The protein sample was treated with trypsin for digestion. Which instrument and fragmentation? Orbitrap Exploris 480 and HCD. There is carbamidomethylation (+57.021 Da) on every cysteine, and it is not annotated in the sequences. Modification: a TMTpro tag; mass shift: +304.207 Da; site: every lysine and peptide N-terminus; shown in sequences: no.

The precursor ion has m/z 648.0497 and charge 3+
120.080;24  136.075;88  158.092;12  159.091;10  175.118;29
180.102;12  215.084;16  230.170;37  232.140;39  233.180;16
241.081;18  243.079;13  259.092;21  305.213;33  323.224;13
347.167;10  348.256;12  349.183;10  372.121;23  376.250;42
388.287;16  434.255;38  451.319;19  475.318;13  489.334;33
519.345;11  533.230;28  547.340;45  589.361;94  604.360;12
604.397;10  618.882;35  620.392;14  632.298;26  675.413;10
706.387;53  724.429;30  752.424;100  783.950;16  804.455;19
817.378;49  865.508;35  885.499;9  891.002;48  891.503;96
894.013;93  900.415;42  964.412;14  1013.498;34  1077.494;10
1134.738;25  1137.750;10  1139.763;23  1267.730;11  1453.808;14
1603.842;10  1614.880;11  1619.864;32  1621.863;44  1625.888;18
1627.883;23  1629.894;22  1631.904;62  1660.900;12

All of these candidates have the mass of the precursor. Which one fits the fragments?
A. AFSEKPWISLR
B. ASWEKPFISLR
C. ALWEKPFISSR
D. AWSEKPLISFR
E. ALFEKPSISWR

Selected: C, ALWEKPFISSR.

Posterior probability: 99%
What each peak is: imm. F = 120.080, y1-NH3 = 158.092, imm. W = 159.091, y1 = 175.118, cleaved tag = 305.213, a1 = 348.256, y3 = 349.183, b1 = 376.250, b2 = 489.334, b5 2+ = 618.882, b3 = 675.413, y6 = 706.387, y10 2+ = 783.950, b4 = 804.455, y8 = 1267.730, y9 = 1453.808
Looks chimeric with: GLNYIIM[+15.9949]GQVGEDGR, charge 3, m/z 648.00; its peaks: y2 = 232.140, y3 = 347.167, b2 = 475.318, y5 = 533.230, b3 = 589.361, y6 = 632.298, b4 = 752.424, y8 = 817.378, b5 = 865.508, y9 = 964.412, y10 = 1077.494